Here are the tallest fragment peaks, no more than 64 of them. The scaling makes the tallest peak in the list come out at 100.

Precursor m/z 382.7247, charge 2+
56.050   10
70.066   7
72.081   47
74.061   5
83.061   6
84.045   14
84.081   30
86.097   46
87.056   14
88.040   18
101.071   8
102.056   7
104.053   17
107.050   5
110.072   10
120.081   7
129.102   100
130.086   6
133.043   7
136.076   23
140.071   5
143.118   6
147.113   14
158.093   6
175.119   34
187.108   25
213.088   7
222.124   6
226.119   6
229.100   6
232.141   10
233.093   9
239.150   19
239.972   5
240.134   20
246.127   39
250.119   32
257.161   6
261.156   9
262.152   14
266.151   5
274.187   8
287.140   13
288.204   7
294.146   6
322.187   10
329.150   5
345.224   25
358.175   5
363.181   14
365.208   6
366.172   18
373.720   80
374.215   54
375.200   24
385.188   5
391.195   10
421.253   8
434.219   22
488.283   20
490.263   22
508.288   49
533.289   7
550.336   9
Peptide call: AGKLYGR, probability 60%
Neutral mass: 763.435 Da
Marked peaks: imm(K-NH3) 84.081; imm(L/I) 86.097; a2 101.071; imm(Y) 136.076; y1-NH3 158.093; y1 175.119; y2 232.141; b3-H2O 239.150; b3-NH3 240.134; b3 257.161; precursor-H2O++ 373.720; precursor-NH3++ 374.215; y4 508.288

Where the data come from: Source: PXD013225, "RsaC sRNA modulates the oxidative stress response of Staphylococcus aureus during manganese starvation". The specimen is from Staphylococcus aureus. Cytoplasmic protein extracts from cells grown 6 h, trypsin digestion, label-free spectral count nanoLC-MS/MS (TripleTOF 5600 or Q Exactive), in triplicate. Recorded for this sample: material: cytoplasmic proteins; method: label-free nanoLC-MS/MS. Digestion was done with trypsin.